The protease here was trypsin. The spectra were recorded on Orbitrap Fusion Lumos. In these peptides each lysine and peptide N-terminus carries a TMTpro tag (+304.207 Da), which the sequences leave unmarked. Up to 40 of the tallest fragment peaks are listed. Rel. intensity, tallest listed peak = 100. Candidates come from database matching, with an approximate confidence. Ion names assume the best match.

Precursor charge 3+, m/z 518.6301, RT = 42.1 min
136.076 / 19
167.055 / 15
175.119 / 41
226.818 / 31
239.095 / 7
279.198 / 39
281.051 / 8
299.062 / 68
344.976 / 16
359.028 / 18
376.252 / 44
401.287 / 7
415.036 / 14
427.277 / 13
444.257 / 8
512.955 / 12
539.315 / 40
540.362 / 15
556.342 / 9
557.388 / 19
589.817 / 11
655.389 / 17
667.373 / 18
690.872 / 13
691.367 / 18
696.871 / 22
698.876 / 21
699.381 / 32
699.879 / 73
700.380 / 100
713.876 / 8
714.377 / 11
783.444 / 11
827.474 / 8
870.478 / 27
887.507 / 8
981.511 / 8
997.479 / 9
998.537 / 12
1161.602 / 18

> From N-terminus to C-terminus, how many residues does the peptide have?
It has 10 residues.

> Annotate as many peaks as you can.
376.25: b1, 175.12: y1, 539.32: b2, 279.20: y4^2, 870.48: y7-17, 136.08: imm Y, 557.39: y4, 667.37: b3, 1161.60: y9-17, 655.39: y5-17, 540.36: y4-17, 427.28: y3-17, 998.54: y8-17, 512.96: precursor-17^3, 783.44: y6-17, 589.82: y9^2, 444.26: y7^2, 887.51: y7

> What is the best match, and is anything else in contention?
AYQSQDIIRR
Probability: 99%

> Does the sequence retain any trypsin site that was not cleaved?
Yes, 1: after R9.